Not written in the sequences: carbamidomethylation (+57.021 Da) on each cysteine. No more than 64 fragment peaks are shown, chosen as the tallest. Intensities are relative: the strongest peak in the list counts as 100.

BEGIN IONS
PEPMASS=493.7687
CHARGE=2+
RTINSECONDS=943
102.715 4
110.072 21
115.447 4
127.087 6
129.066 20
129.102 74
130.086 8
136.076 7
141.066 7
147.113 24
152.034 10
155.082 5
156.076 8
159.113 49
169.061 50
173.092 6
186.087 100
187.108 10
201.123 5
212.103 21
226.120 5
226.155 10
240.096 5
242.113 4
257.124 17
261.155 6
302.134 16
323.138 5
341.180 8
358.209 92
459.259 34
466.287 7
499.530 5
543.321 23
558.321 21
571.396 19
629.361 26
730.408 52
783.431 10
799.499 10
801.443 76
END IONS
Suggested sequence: GQATAVTPNK
Certainty: firm
Modifications: none
Elemental formula: C41H71N13O15
Error: +3.6 ppm
Matched intensity: 72%
Protein match: Oxysterol-binding protein-related protein 11 (OSBPL11, Q9BXB4)
Organism: Homo sapiens
Observed mass: 985.523 Da
Peak identities:
- 147.113: y1
- 261.155: y2
- 358.209: y3
- 459.259: y4
- 558.321: y5
- 629.361: y6
- 730.408: y7
- 801.443: y8
- 186.087: b2
- 257.124: b3
- 129.102: y1-18
- 130.086: y1-17
- 341.180: y3-17
- 783.431: y8-18
- 169.061: b2-17
- 240.096: b3-17
- 155.082: AT-18 internal
- 173.092: AT internal
- 201.123: VT internal
- 212.103: PN internal

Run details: Material from Homo sapiens was analysed. Experimental condition: strain: SUP-B15; material: cells; extract: HLA class I bound peptides (immunoprecipitation); method: Q Exactive. Frag. method: HCD.